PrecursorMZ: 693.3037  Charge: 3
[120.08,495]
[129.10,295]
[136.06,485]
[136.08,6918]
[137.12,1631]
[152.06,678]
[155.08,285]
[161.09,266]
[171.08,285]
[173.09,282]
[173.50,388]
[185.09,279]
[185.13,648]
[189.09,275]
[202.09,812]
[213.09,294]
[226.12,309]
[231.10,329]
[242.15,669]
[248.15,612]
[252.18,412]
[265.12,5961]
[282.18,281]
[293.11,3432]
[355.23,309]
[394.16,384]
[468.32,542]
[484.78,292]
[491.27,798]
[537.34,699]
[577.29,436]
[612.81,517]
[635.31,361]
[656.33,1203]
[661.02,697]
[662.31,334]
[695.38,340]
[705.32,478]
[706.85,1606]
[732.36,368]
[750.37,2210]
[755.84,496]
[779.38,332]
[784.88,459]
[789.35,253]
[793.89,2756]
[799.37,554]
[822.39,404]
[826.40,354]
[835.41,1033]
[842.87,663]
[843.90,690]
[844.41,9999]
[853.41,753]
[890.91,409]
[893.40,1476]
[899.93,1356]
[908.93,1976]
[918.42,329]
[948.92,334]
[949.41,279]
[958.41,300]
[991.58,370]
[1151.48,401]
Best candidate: YETSSTSAGDR(+10.01)YDS(+79.97)LLGR(+10.01) (99%)
PTMs: a heavy SILAC label on R11, phosphorylation on S14 and a heavy SILAC label on R18 | Molecular formula: C70[13C]12H129N16[15N]8O36P | Theoretical neutral mass: 2076.8904 Da | Precursor error: -0.6 ppm | Intensity explained: 69% | Protein match: Protein phosphatase 1 regulatory subunit 12A (PPP1R12A, O14974) | Species: Homo sapiens | Stretches of unproven order: Y1-E2, S7-D13
Explained peaks: 185.13 y1, 242.15 y2, 355.23 y3, 468.32 y4, 635.31 y5, 705.32 y12++, 755.84 y13++, 842.87 y15++, 893.40 y16++, 293.11 b2, 394.16 b3, 537.34 y5-H3PO4, 491.27 y8-H3PO4++, 577.29 y10-H3PO4++, 612.81 y11-H3PO4++, 656.33 y12-H3PO4++, 706.85 y13-H3PO4++, 793.89 y15-H3PO4++, 844.41 y16-H3PO4++, 908.93 y17-H3PO4++, 949.41 y17-NH3++, 265.12 a2, 161.09 TS-CO internal, 171.08 TS-H2O internal, 189.09 TS internal, 213.09 ET-H2O internal, 231.10 ET internal, 136.08 imm Y

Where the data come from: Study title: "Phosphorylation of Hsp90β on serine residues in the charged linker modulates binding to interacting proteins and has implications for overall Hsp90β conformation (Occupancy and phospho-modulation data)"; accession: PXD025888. Species: Homo sapiens. Instrument | Orbitrap Fusion.